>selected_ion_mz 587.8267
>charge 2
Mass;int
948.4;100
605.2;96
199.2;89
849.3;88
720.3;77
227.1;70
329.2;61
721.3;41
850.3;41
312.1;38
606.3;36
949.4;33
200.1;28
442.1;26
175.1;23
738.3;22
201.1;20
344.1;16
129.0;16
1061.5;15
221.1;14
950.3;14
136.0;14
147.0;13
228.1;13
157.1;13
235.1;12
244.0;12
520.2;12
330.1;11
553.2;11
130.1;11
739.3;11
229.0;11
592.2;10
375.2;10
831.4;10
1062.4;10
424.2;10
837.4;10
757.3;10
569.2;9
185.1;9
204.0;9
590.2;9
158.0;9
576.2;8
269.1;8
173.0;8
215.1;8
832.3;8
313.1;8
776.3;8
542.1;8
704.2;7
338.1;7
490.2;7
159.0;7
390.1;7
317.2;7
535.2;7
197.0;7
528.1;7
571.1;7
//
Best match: LLVEDYIPGR
Confidence: 99%
Other contenders: n/a
PTMs: none
Elemental formula: C54H87N13O16
Theoretical neutral mass: 1173.6394 Da
Explained intensity: 66%
Peak assignments:
136.0,immonium Y
157.1,y1-H2O
175.1,y1
199.2,a2
215.1,y2-NH3
227.1,b2
312.1,y3-NH3
329.2,y3
424.2,y4-H2O
442.1,y4
605.2,y5
606.3,y5 iso1
720.3,y6
721.3,y6 iso1
849.3,y7
850.3,y7 iso1
948.4,y8
949.4,y8 iso1
1061.5,y9
1062.4,y9 iso1

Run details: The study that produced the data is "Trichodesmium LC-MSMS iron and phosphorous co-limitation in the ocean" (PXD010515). Source species: Trichodesmium erythraeum IMS101. Sample details: strain: IMS101. The enzyme used for digestion was trypsin. Tandem mass spectra were obtained on Orbitrap Fusion. The fragment scans are low resolution (about ±0.5 m/z).